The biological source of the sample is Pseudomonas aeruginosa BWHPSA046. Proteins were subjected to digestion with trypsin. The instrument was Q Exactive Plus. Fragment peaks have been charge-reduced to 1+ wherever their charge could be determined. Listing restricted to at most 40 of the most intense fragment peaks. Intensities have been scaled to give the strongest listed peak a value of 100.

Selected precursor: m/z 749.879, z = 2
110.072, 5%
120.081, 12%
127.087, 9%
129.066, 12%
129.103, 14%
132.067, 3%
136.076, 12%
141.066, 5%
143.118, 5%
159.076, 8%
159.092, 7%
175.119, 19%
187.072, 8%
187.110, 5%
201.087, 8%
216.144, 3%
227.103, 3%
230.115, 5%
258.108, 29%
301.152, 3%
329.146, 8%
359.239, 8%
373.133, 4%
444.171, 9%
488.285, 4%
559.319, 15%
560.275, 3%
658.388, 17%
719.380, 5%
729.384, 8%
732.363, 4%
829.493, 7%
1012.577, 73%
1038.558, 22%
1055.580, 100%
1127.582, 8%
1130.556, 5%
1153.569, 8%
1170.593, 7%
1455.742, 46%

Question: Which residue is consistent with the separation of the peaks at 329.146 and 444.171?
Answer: Taking the difference yields 115.025, in agreement with aspartate (D), residue mass 115.027.

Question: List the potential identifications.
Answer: AGEADPEK[+43.0058]VAEALR
Chance of being right: 90%

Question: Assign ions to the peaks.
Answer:
b2: 129.066
GE-CO internal: 159.076
y1: 175.119
GE internal: 187.072
EA internal: 201.087
PE internal: 227.103
a3: 230.115
b3: 258.108
a4: 301.152
b4: 329.146
y3: 359.239
GEAD internal: 373.133
b5: 444.171
y4: 488.285
y5: 559.319
y6: 658.388
y7: 829.493
y9-NH3: 1038.558
y9: 1055.580
y10-NH3: 1153.569

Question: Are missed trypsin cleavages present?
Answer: Missed sites: 0.